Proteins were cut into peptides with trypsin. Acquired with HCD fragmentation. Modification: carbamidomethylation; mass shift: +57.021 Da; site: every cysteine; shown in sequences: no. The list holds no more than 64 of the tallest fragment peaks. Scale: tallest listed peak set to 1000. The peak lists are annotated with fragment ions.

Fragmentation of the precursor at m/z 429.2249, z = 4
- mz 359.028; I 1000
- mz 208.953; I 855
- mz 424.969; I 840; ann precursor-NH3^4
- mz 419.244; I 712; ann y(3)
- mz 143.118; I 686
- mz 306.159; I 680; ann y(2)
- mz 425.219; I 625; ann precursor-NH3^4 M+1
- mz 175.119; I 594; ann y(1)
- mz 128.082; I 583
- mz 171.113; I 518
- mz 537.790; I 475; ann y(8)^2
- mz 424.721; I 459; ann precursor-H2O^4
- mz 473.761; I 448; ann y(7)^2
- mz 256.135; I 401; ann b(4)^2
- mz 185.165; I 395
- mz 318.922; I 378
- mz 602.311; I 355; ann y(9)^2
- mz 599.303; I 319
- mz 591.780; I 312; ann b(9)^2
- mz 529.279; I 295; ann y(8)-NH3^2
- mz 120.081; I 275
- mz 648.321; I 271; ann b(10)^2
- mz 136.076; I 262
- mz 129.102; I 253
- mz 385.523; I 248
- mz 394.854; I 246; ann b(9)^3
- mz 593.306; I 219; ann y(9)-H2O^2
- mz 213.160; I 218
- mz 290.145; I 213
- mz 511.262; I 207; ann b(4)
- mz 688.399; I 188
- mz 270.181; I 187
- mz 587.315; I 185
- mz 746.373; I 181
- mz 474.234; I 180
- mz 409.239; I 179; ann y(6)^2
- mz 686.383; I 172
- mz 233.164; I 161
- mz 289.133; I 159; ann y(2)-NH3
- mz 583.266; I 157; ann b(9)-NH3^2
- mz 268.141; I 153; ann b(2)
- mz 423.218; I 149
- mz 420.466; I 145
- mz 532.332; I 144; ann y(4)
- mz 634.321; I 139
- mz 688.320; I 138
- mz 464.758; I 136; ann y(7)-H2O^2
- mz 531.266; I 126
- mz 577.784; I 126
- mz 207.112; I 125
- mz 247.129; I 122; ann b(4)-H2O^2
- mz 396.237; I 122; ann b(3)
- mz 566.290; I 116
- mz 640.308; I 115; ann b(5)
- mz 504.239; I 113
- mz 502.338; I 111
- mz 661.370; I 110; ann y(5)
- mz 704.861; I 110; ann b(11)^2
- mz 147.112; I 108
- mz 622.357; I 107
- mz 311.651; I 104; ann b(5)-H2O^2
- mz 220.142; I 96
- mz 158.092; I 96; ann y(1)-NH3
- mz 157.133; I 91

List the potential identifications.
[-17.0265]-QRKDEQEREILMR (0.99)

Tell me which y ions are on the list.
y1, y2, y3, y4, y5, y6, y7, y8 and y9.